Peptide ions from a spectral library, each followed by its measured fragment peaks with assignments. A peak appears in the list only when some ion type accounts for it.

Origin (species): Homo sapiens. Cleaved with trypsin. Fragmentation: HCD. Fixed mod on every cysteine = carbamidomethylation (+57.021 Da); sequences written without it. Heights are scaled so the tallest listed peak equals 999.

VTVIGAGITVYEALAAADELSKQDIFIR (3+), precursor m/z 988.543
173.1287	140	a2
175.1194	85	y1
183.1130	309	b2-H2O
201.1235	267	b2
282.1813	999	b3-H2O
299.1715	88	int(IGAG)
300.1924	246	b3
385.2806	141	a4
413.2760	83	b4
435.2727	90	y3
523.3237	80	b6-H2O
548.3564	185	y4
580.3458	99	b7-H2O
598.3575	77	b7
791.4410	101	y6
919.5273	79	y7
945.5043	90	y17++
1006.5696	130	y8
1027.0366	255	y18++
1076.5723	134	y19++
1127.0942	504	y20++
1183.6406	129	y21++
1184.1370	213	y21++ M+1
1212.1526	427	y22++
1247.6750	171	y23++
1276.1851	738	y24++
1332.7240	246	y25++
1363.7242	134	y11
1434.7587	213	y12
1505.7980	260	y13
1576.8333	216	y14
1689.9260	83	y15
1760.9464	84	y16
Reliability: almost certain